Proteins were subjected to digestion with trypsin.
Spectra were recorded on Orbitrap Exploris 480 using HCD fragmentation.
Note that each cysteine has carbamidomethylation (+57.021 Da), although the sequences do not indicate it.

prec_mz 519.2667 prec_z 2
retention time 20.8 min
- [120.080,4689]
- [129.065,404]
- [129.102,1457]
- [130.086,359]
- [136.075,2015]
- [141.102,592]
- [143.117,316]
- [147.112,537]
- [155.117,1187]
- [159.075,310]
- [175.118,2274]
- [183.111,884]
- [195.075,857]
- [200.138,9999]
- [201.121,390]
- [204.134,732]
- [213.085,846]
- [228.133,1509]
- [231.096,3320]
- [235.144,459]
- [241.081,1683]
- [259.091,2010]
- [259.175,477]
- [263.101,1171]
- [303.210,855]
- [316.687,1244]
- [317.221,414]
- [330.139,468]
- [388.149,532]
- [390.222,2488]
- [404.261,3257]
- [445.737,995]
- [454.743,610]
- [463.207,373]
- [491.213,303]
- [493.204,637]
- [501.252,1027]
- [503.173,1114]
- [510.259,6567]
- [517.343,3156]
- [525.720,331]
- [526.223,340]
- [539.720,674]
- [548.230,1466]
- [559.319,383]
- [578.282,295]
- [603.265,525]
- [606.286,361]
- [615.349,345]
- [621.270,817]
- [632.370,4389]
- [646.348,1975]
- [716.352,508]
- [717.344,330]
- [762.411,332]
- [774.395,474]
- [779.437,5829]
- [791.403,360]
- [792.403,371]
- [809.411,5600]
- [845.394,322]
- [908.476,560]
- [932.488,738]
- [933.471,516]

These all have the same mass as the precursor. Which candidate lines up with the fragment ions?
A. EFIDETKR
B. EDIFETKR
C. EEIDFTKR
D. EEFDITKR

Option D. A count of matched b and y ions gives 5 for A, 5 for B, 8 for C and 12 for D.

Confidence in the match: confident, 99%
Peak assignments: imm(F) 120.080, y1 175.118, a2 231.096, b2-H2O 241.081, b2 259.091, y4(2+) 259.175, internal FD 263.101, y2 303.210, y5(2+) 316.687, b3-H2O 388.149, y6(2+) 390.222, y3 404.261, y7-H2O(2+) 445.737, y7(2+) 454.743, b4-H2O 503.173, parent-H2O(2+) 510.259, y4 517.343, y5 632.370, y6-NH3 762.411, y6 779.437, b7-H2O 845.394, y7 908.476